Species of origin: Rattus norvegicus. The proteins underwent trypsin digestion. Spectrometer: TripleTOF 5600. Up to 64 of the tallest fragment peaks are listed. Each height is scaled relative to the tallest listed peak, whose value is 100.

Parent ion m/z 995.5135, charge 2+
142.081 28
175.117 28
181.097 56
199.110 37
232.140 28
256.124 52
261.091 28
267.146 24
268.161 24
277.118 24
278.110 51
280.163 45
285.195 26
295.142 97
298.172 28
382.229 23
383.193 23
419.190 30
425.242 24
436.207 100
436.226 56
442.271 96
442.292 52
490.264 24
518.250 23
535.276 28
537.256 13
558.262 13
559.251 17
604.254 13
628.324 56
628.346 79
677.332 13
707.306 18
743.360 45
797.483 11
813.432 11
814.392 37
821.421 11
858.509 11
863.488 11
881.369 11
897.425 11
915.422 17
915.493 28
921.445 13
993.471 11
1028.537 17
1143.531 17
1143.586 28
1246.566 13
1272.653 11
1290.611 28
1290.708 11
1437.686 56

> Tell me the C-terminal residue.
Arginine, R.

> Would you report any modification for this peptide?
Yes, record acetylation on the N-terminus.

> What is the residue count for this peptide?
Peptide length = 18 residues.

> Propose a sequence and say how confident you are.
[+42.0106]-VNPTVFFDITADGEPLGR - 99%

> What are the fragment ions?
[(175.117, "y1"), (232.140, "y2"), (442.271, "y4"), (628.346, "y6"), (743.360, "y7"), (814.392, "y8"), (1028.537, "y10"), (1143.586, "y11"), (1290.611, "y12"), (1437.686, "y13"), (256.124, "b2"), (425.242, "y4-NH3"), (897.425, "y9-H2O"), (436.226, "b4-H2O"), (535.276, "b5-H2O"), (268.161, "internal-PLG"), (280.163, "internal-PTV-H2O"), (298.172, "internal-PTV")]

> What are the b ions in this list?
b2.

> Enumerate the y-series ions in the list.
y1, y2, y4, y6, y7, y8, y10, y11, y12 and y13.